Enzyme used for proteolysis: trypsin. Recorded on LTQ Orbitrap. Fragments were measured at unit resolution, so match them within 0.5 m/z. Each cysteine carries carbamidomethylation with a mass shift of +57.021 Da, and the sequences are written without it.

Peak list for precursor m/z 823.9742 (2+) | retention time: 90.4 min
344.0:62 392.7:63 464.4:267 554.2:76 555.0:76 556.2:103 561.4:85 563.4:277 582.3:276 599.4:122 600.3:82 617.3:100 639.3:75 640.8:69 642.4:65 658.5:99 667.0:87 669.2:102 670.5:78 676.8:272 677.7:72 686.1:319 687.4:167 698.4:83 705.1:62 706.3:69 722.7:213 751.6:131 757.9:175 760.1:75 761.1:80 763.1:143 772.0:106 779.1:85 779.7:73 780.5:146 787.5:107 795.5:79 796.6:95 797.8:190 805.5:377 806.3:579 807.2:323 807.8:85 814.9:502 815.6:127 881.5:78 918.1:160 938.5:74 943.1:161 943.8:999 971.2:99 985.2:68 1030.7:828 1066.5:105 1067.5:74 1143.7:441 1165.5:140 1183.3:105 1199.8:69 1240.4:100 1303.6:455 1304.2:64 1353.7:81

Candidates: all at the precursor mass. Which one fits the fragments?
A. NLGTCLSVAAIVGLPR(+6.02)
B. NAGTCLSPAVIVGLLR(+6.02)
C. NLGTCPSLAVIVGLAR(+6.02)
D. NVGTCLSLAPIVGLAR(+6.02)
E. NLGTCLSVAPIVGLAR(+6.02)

Best fit: B

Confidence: confident, 99%
Fragment assignments:
464.4,y4
563.4,y5 +V
943.8,y9
1030.7,y10 +S
1143.7,y11 +L
1303.6,y12 +C
344.0,b4
617.3,b6 +CL
1353.7,b14
658.5,y6-18
599.4,b6-18
686.1,b7-18
1066.5,b11-18
1165.5,b12-18
814.9,precursor-18(2+)